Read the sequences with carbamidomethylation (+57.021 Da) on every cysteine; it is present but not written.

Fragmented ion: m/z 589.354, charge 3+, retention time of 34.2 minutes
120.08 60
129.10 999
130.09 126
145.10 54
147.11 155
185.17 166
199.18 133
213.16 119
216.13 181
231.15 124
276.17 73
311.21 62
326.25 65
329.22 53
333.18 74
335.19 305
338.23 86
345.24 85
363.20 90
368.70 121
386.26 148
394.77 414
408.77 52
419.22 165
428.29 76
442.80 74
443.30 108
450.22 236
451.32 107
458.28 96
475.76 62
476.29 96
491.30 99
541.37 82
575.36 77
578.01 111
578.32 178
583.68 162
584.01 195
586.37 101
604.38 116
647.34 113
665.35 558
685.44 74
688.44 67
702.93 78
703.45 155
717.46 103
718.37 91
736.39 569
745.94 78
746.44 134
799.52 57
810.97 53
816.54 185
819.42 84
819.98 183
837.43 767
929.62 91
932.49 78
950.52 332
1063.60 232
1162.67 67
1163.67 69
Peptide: KFSKLVLLTASKDSTK
Reliability: 99%
Mods: none | Elemental formula: C80H140N20O24 | Share of listed intensity explained: 74% | Bond coverage: 13 of 15 | From protein: FLYWCH family member 2 (FLYWCH2, Q96CP2) | Protein's organism: Homo sapiens | Precursor neutral mass: 1765.040 Da
Annotation:
120.08: imm. F
129.10: y1-H2O
130.09: y1-NH3
147.11: y1
185.17: internal LV-CO
213.16: internal LV
216.13: internal SK
276.17: b2
311.21: internal SKL-H2O
326.25: internal LVL
329.22: internal SKL
333.18: y6(2+)
335.19: y3
363.20: b3
368.70: y7(2+)
408.77: b7(2+)
419.22: y8(2+)
428.29: internal SKLV
450.22: y4
475.76: y9(2+)
476.29: internal FSKL
491.30: b4
578.32: y5
586.37: b5-H2O
604.38: b5
647.34: y6-H2O
665.35: y6
685.44: b6-H2O
703.45: b6
718.37: y7-H2O
736.39: y7
745.94: y14(2+)
746.44: y14(2+)+i
810.97: y15-NH3(2+)
816.54: b7
819.42: y8-H2O
837.43: y8
929.62: b8
950.52: y9
1063.60: y10
1162.67: y11
1163.67: y11+i

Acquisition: Sample origin: Homo sapiens. Cleavage enzyme: trypsin. Peptides were fragmented with HCD.